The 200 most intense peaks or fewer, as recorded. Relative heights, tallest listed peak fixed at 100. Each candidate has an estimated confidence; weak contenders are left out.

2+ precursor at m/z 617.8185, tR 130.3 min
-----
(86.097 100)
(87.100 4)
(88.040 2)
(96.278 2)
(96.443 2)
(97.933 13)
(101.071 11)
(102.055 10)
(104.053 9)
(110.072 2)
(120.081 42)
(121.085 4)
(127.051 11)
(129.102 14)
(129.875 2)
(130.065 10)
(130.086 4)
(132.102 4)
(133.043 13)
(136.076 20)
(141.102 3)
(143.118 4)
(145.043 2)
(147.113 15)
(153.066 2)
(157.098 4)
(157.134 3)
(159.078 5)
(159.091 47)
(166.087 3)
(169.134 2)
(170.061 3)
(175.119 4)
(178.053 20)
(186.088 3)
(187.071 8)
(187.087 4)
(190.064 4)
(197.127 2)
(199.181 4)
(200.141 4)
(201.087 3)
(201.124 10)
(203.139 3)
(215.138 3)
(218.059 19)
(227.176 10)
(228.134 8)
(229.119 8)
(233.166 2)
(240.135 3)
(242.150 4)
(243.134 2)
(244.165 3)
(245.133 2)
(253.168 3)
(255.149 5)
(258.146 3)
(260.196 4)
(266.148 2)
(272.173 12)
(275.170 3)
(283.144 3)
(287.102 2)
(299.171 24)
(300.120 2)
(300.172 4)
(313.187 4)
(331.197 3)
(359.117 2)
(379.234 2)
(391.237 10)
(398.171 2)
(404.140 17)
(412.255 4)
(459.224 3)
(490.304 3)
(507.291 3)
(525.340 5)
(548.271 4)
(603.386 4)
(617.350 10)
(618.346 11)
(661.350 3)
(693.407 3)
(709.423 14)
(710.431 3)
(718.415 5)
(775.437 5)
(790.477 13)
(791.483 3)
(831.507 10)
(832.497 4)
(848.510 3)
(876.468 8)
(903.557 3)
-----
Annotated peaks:
mz,ion
86.097,Imm-L/I
87.100,Imm-L/I M+1
88.040,Imm-D
104.053,Imm-M
129.102,y1-H2O+
130.086,y1-NH3+
133.043,a1+
147.113,y1+
159.091,Imm-W
190.064,a2+
218.059,b2+
260.196,y2+
391.237,y3+
404.140,b3+
459.224,internal DLVM
490.304,y4+
603.386,y5+
718.415,y6+
831.507,y7+
Candidate: C[+57.0215]GWLDLVMIK, very high, 99%
PTMs: carbamidomethylation on C1
Formula: C56H91N13O14S2
Error: -2.1 ppm
Backbone bonds with an ion: 8 of 9
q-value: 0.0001
Measured neutral mass: 1233.622 Da
Order taken from the database: C1-G2

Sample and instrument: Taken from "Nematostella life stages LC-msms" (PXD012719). The material is from Nematostella vectensis. Protein cleavage by trypsin. Fragment spectra were generated by HCD and measured on Q Exactive.